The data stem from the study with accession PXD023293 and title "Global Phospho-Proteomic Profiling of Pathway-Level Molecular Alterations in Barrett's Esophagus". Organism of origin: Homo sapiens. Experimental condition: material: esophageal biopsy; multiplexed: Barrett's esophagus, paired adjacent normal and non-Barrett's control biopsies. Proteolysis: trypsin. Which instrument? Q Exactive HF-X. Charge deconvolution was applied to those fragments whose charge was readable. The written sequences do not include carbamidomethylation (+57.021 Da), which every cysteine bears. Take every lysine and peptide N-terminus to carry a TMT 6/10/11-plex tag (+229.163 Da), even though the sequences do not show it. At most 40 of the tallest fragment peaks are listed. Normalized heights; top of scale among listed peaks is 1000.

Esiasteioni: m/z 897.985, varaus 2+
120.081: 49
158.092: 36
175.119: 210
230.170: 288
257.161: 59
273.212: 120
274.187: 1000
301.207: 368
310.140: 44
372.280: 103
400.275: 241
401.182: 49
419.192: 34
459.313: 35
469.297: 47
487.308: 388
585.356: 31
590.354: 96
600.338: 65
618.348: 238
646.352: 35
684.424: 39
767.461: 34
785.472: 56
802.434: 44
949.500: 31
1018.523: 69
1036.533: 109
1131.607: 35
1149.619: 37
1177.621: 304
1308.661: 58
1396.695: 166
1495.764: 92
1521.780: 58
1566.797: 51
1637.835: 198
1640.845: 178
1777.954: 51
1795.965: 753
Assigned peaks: F immonium at 120.081, y1-NH3 at 158.092, y1 at 175.119, cleaved tag at 230.170, y2-NH3 at 257.161, a1 at 273.212, y2 at 274.187, b1 at 301.207, a2 at 372.280, b2 at 400.275, int PSFS at 419.192, a3 at 459.313, b3-H2O at 469.297, b3 at 487.308, a4 at 590.354, b4-H2O at 600.338, b4 at 618.348, y6 at 646.352, b6 at 802.434, b7 at 949.500, b8-H2O at 1018.523, b8 at 1036.533, b9-H2O at 1131.607, b9 at 1149.619, y11 at 1177.621, y12 at 1308.661, b13 at 1521.780
Top candidate: AVSMPSFSILGSDVR (prob. 99%)
Modifications: only the fixed ones; Elemental formula: C76[13C]4H132N19[15N]O24S; Source protein: Apolipoprotein B-100 (APOB, P04114); Location: 3277-3291; Protein's organism: Homo sapiens; Neutral mass: 1793.955 Da